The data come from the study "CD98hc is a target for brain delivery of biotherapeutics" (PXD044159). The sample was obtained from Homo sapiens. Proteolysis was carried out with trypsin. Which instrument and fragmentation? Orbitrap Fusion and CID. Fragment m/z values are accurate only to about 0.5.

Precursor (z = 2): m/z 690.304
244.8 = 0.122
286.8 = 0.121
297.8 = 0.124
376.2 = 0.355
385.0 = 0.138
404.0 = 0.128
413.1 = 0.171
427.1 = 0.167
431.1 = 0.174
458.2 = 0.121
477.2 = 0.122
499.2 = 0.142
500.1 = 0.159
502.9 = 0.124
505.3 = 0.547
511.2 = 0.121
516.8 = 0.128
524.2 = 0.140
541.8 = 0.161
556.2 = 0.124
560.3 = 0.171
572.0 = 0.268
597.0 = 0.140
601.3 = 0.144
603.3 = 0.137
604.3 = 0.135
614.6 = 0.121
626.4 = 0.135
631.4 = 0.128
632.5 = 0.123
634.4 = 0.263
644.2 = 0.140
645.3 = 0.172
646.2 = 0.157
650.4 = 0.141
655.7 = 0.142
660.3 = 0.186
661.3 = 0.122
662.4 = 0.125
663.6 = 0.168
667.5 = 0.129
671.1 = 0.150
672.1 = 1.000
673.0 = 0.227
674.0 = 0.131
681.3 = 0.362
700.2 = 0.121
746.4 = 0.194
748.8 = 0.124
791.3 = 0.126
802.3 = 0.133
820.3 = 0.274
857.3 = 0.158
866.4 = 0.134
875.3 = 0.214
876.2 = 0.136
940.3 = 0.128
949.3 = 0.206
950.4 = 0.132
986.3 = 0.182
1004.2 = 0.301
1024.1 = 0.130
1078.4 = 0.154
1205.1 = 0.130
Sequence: GDEEEEGEEK(tmt) (0.99)
Modifications: a TMT 6/10/11-plex tag on K10
Chemical formula: C52[13C]4H87N12[15N]O27
Theoretical neutral mass: 1378.5939 Da
Explained intensity: 35%
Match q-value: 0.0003
Organism: Homo sapiens
Observed mass: 1378.593 Da
Stretches of unproven order: G1-E3, E6-G7
Explained peaks: {"376.2": "y1", "413.1": "b4-H2O", "431.1": "b4", "505.3": "y2", "560.3": "b5", "634.4": "y3", "671.1": "b6-H2O", "681.3": "precursor-H2O++", "746.4": "b7", "820.3": "y5", "875.3": "b8", "876.2": "b8 13C", "949.3": "y6", "950.4": "y6 13C", "986.3": "b9-H2O", "1004.2": "b9", "1078.4": "y7"}